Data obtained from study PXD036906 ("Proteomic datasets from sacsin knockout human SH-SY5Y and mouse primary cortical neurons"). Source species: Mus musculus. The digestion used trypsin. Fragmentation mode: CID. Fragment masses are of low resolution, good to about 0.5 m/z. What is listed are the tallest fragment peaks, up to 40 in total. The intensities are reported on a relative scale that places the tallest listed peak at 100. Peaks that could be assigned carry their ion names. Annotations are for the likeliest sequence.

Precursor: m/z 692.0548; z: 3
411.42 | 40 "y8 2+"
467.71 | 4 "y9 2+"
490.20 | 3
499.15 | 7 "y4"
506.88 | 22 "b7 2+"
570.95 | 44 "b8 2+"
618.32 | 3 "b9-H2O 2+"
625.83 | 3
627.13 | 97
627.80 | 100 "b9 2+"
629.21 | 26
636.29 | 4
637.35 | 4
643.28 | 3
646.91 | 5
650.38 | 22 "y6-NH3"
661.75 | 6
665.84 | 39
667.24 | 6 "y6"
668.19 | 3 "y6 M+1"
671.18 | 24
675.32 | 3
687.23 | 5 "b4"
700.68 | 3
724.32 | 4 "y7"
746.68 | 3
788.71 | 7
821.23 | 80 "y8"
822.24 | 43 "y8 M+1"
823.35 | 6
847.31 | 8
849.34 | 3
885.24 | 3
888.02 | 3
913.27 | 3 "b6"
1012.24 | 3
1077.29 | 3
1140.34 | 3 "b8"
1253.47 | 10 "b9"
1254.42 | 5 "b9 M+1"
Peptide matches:
1) (tmt)-VETQPEVQLPGPAPNIR (confidence 0.99)
Elemental formula: C89[13C]4H153N24[15N]O28 | Calculated monoisotopic mass: 2073.1421 Da | Share of listed intensity explained: 61% | Bond coverage: 8 of 16 | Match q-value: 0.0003 | Protein: Neogenin (Neo1, P97798) | Organism: Mus musculus | Precursor neutral mass: 2073.143 Da | Order taken from the database: V1-Q4, P5-E6, P12-A13, P14-R17